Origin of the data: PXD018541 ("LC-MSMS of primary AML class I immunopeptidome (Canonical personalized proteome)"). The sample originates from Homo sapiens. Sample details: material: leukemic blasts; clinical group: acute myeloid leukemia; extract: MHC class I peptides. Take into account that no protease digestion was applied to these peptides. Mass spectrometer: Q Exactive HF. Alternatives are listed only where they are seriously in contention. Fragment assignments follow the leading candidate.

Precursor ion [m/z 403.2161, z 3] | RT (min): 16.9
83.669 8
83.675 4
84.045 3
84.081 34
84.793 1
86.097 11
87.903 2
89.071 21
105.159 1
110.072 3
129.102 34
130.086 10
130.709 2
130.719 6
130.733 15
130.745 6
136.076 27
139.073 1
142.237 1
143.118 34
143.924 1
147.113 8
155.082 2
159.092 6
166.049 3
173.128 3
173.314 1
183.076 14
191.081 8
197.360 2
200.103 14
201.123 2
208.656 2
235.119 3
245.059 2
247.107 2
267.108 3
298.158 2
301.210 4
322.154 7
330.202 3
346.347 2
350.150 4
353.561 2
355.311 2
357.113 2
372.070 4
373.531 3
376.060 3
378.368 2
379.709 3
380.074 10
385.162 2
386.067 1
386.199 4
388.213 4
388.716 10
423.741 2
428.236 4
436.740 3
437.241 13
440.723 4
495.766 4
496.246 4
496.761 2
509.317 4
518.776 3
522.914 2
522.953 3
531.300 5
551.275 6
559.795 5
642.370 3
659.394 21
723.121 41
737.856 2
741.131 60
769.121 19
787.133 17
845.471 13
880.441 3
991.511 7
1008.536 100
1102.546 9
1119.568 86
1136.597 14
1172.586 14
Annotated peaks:
y1 +K 147.113
y4 +RNN 531.300
y5 +K 659.394
y5++ 330.202
y6 +W 845.471
y7 +Y 1008.536
y8 +Q 1136.597
b2 +AQ 200.103
y1-H2O 129.102
y1-NH3 130.086
y5-NH3 642.370
y7-NH3 991.511
y8-NH3 1119.568
b2-NH3 183.076
imm. Q-NH3 84.045
imm. K-NH3 84.081
imm. Y 136.076
imm. W 159.092
Sequence: AQYWKRNNK
Match probability: 0.99
Also possible: none in contention
Modified residues: none
Monoisotopic mass: 1206.6258 Da
Precursor error: +0.6 ppm
Bond coverage: 6 of 8
Protein match: GPN-loop GTPase 1 (GPN1, Q9HCN4)
Measured neutral mass: 1206.626 Da